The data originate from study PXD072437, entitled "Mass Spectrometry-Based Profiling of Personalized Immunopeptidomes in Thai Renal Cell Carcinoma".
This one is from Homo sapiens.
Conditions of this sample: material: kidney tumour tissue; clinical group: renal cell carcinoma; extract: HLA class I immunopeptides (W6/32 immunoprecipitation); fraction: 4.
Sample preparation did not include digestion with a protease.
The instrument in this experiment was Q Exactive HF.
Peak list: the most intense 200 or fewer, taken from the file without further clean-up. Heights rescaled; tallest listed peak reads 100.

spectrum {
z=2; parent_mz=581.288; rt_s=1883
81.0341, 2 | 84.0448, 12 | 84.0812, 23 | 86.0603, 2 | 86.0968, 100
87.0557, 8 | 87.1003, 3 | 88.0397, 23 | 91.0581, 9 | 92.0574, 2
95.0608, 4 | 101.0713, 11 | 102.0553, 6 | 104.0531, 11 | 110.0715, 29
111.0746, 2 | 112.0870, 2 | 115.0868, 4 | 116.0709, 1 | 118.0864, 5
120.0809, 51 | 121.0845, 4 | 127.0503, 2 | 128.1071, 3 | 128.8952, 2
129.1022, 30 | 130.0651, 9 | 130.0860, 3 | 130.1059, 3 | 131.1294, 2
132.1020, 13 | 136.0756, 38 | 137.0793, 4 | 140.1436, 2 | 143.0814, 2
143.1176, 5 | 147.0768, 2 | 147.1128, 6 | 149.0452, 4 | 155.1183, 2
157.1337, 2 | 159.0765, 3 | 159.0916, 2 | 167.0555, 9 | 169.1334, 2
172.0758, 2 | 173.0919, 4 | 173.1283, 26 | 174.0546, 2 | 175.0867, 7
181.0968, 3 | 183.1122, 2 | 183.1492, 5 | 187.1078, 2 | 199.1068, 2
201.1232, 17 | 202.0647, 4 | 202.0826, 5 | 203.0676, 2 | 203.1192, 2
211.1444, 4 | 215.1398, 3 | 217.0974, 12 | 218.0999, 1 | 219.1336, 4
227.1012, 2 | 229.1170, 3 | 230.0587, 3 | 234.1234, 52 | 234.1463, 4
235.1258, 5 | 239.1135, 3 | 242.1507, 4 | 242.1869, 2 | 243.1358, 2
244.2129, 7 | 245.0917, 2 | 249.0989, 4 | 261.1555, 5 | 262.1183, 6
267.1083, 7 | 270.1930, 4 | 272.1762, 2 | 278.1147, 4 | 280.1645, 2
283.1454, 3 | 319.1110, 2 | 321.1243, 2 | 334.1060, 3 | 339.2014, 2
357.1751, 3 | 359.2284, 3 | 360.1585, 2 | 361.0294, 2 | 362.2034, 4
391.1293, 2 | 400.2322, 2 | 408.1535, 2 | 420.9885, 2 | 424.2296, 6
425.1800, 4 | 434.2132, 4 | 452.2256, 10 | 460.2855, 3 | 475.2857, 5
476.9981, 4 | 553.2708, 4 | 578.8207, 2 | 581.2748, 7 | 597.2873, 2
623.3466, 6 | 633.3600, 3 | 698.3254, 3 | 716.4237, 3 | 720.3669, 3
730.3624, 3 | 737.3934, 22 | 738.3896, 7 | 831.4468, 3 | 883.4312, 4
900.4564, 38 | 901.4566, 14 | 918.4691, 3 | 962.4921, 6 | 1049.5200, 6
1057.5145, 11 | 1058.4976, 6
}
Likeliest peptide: NFYNYRTAL
Certainty: 0.98
Molecular formula: C54H76N14O15; Theoretical neutral mass: 1160.5615 Da; Bonds covered: 5 of 8; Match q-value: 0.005; Measured neutral mass: 1160.561 Da; Order not fixed by the main ion series: N1-F2, R6-A8
Fragment ions: y1 (132.1020), y4 (460.2855), y5 (623.3466), y6 (737.3934), y7 (900.4564), b2 (262.1183), b3 (425.1800), y6-NH3 (720.3669), y7-NH3 (883.4312), b2-NH3 (245.0917), b3-NH3 (408.1535), a1 (87.0557), a2 (234.1234), TA internal (173.0919), YN internal (278.1147), NYR internal (434.2132), immonium L/I (86.0968), immonium R-NH3 (112.0870), immonium F (120.0809), immonium Y (136.0756), immonium L/I iso1 (87.1003), immonium F iso1 (121.0845), immonium Y iso1 (137.0793), a2 iso1 (235.1258), y7 iso1 (901.4566)